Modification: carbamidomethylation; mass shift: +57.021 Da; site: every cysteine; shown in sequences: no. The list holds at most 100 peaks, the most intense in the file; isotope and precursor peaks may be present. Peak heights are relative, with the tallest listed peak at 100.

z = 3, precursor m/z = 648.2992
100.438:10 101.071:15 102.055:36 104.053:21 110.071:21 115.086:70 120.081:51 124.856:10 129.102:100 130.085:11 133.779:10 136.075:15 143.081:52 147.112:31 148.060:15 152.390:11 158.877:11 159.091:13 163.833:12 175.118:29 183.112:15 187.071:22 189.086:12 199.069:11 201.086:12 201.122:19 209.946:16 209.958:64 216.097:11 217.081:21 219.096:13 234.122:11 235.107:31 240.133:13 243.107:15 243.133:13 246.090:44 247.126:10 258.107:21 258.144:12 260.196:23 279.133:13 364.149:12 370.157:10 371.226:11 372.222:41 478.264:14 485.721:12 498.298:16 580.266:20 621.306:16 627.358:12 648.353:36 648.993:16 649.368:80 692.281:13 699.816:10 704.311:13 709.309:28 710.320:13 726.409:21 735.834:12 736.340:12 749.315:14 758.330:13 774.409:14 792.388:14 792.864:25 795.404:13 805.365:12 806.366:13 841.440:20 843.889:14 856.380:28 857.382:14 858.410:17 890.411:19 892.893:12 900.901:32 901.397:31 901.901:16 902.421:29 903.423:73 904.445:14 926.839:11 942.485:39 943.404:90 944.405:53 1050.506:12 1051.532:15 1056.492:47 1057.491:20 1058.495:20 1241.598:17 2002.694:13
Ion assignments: y1 175.118 | y4 580.266 | y5 709.309 | y6 856.380 | y7 943.404 | y8 1056.492 | y10 1241.598 | y10^2 621.306 | y12^2 735.834 | y13^2 792.864 | y15^2 900.901 | b2 143.081 | b3 258.107 | y5-NH3 692.281 | a2 115.086 | internal SFE 364.149 | immonium E 102.055 | immonium F 120.081 | y12^2+i 736.340 | y6+i 857.382 | y15^2+i 901.397 | y15^2+2i 901.901 | y7+i 944.405 | y8+i 1057.491 | y8+2i 1058.495
Best match: AADTNNDGKISFEEFER
Est. probability: 0.99
Share of listed intensity explained: 35% | Backbone bonds with an ion: 11 of 16 | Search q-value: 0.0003 | Neutral mass: 1941.876 Da | Residues the ladder does not order: N6-D7, G8-K9, E14-E16

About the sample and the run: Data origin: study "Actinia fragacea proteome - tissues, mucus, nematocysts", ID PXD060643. The biological source of the sample is Actinia fragacea. The sample: extract: SDT buffer protein extract, trypsin digest. The proteins were cleaved with trypsin. The experiment used Q Exactive HF as its mass spectrometer.